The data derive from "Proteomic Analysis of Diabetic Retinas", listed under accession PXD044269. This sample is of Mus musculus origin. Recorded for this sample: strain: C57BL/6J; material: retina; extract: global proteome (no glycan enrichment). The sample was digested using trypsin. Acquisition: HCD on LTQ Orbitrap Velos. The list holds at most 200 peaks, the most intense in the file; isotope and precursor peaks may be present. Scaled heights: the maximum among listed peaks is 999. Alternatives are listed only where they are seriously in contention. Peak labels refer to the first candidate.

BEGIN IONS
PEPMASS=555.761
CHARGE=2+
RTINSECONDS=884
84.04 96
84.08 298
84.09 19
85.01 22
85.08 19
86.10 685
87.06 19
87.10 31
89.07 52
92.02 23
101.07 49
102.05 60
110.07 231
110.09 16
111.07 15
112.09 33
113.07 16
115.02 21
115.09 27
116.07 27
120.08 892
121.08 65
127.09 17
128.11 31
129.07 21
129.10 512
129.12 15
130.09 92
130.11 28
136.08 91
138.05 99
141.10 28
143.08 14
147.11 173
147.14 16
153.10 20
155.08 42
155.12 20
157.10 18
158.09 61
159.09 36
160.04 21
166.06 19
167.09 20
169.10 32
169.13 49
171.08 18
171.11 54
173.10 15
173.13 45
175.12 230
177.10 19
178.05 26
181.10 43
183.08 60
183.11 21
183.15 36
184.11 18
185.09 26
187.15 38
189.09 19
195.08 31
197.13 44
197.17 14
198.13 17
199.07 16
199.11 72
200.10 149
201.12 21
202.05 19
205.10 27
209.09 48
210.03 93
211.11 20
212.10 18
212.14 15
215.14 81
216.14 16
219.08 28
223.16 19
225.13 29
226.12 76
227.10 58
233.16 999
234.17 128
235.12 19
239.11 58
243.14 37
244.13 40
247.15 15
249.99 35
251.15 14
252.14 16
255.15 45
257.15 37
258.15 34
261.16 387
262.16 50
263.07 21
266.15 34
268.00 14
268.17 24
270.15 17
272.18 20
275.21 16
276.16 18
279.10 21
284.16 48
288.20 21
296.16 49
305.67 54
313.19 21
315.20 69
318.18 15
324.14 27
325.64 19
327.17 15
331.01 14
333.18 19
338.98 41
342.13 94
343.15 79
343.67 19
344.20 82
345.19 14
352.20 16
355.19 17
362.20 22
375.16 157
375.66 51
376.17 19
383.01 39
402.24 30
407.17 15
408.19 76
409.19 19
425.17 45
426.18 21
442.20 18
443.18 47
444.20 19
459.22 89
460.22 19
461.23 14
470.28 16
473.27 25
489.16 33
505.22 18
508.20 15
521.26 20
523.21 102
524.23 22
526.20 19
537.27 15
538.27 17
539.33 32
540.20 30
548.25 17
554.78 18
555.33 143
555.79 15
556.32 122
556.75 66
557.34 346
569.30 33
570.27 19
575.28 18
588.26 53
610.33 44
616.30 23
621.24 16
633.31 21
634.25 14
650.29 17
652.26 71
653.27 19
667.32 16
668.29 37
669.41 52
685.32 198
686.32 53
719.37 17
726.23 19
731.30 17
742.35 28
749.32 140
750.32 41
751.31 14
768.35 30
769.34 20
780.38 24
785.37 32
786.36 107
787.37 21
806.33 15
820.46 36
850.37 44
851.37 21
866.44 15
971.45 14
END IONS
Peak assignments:
y1 +K	147.11
y3 +M(ox)N	408.19
y4 +D	523.21
y5 +E	652.26
y6 +P	749.32
y6²⁺	375.16
b2 +FI	261.16
b3 +T	362.20
b7	850.37
y1-H2O	129.10
y1-NH3	130.09
y2-NH3	244.13
y4-CH4SO	459.22
y5-CH4SO	588.26
y5-H2O	634.25
y6-H2O	731.30
y7-CH4SO	786.36
b3-H2O	344.20
b6-H2O	685.32
a2	233.16
internal TP-CO	171.11
internal TP-H2O	181.10
internal IT-CO	187.15
internal IT-H2O	197.13
internal TP	199.11
internal PE-H2O	209.09
internal IT	215.14
internal PE	227.10
internal DM(ox)	263.07
internal PED	342.13
internal TPED	443.18
internal PEDM(ox)	489.16
Imm-E-H2O	84.04
Imm-K-NH3	84.08
Imm-L/I	86.10
Imm-N	87.06
Imm-E	102.05
Imm-F	120.08
Imm-K-NH3 iso1	85.08
Imm-L/I iso1	87.10
Imm-F iso1	121.08
y1-H2O iso1	130.11
a2 iso1	234.17
b2 iso1	262.16
y6²⁺ iso1	375.66
y3 iso1	409.19
y5 iso1	653.27
b6-H2O iso1	686.32
y6 iso1	750.32
y7-CH4SO iso1	787.37
b7 iso1	851.37
Plausible peptides:
1. FITPEDM(ox)NK | very high, 99%
Backbone bonds with an ion: 7 of 8; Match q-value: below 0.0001; Taxon: Mus musculus; Precursor neutral mass: 1109.507 Da; Order taken from the database: F1-I2